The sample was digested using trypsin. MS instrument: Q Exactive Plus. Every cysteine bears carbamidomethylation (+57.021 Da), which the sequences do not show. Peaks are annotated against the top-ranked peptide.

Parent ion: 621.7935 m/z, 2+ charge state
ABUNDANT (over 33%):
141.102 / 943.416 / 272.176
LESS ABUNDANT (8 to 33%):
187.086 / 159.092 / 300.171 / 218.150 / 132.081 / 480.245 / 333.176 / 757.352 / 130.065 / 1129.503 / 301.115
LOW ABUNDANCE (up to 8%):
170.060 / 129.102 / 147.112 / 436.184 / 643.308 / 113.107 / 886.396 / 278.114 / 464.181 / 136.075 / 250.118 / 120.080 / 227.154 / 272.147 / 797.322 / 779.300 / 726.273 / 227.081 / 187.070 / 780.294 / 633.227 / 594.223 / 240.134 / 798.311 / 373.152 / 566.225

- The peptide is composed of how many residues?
  The peptide is 10 residues long.

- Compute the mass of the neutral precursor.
  From (m/z − 1.00728) × 2 we get 1241.572 Da.

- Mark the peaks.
  * 147.112 = y1+
* 218.150 = y2+
* 333.176 = y3+
* 480.245 = y4+
* 643.308 = y5+
* 757.352 = y6+
* 886.396 = y7+
* 943.416 = y8+
* 1129.503 = y9+
* 300.171 = b2+
* 129.102 = y1-H2O+
* 272.176 = a2+
* 187.070 = internal GE
* 250.118 = internal NY-CO
* 278.114 = internal NY
* 301.115 = internal GEN
* 373.152 = internal WGE
* 464.181 = internal GENY
* 120.080 = imm F
* 136.075 = imm Y
* 159.092 = imm W

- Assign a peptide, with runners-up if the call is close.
  LWGENYFDAK (firm)